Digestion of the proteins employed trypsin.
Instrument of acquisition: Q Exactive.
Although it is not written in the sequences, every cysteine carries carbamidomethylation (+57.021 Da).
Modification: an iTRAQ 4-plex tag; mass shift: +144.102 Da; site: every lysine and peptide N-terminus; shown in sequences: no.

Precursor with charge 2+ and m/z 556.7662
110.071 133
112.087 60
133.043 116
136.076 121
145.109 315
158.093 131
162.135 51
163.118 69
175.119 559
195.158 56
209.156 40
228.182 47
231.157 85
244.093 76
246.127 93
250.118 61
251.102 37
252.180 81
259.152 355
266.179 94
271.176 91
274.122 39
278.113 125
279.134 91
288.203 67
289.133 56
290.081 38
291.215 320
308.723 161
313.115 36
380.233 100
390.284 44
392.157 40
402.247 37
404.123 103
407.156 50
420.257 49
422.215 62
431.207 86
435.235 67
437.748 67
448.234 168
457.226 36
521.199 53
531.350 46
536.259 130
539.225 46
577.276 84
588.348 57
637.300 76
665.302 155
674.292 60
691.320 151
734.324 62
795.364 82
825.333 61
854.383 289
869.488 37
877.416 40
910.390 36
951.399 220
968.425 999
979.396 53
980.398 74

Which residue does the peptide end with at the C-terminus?
The residue is arginine (R).

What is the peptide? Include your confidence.
NYNECIR
Confidence: 99%

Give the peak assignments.
175.119 (y1) | 259.152 (b1) | 145.109 (tag ion) | 854.383 (y6) | 448.234 (y3) | 665.302 (b4) | 691.320 (y5) | 158.093 (y1-NH3) | 536.259 (b3) | 136.076 (immonium Y) | 133.043 (immonium C(cam)) | 404.123 (internal NEC) | 271.176 (y2-NH3) | 431.207 (y3-NH3) | 231.157 (a1) | 577.276 (y4) | 288.203 (y2) | 422.215 (b2) | 825.333 (b5) | 674.292 (y5-NH3) | 112.087 (immonium R-NH3) | 407.156 (internal YNE)

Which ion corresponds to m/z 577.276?
Identity of m/z 577.276: y4 - the last 4 residues (ECIR), charge 1+.

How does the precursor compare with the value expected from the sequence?
Theoretical m/z 556.7674; mass error -2.1 ppm.